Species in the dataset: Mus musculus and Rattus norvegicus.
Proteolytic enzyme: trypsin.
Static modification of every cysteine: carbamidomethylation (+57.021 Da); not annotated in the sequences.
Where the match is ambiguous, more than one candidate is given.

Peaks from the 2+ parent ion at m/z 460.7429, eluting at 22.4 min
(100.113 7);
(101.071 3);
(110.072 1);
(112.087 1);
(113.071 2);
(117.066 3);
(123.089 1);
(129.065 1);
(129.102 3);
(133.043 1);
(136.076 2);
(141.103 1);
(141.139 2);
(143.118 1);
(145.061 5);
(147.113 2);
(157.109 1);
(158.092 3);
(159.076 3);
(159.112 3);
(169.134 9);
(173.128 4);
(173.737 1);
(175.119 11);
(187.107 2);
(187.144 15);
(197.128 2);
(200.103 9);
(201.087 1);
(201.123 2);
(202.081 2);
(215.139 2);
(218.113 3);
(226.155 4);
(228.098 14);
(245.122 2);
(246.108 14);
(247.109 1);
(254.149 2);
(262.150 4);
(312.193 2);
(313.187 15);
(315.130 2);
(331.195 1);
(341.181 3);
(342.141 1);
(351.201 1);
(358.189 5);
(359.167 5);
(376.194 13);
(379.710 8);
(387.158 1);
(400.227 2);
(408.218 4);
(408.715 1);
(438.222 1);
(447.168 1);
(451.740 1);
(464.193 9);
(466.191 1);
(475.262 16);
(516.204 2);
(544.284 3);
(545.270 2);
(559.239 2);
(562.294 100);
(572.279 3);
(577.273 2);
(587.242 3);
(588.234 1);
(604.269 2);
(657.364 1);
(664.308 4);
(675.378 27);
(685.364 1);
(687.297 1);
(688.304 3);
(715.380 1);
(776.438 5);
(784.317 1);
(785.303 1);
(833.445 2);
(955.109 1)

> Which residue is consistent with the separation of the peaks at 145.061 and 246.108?
Gap of 101.047 observed, consistent with residue mass 101.048 for threonine (T).

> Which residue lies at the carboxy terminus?
Arginine, written R.

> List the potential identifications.
  SGTISVNSR [very high]

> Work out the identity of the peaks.
562.294 y5, 675.378 y6, 475.262 y4, 187.144 int TI-CO, 228.098 b3-H2O, 246.108 b3, 376.194 y3, 175.119 y1, 379.710 y7-H2O(2+), 145.061 b2, 359.167 y3-NH3, 408.218 y8-H2O(2+), 262.150 y2, 173.128 int IS-CO, 159.112 int SV-CO, 117.066 a2, 341.181 b4-H2O, 218.113 a3, 159.076 int GT, 544.284 y5-H2O, 158.092 y1-NH3, 201.123 int IS, 215.139 int TI, 545.270 y5-NH3, 187.107 int SV, 202.081 int NS, 197.128 int TI-H2O, 245.122 y2-NH3, 833.445 y8, 657.364 y6-H2O, 112.087 imm(R-NH3), 157.109 y1-H2O, 451.740 prec-H2O(2+), 408.715 y8-NH3(2+)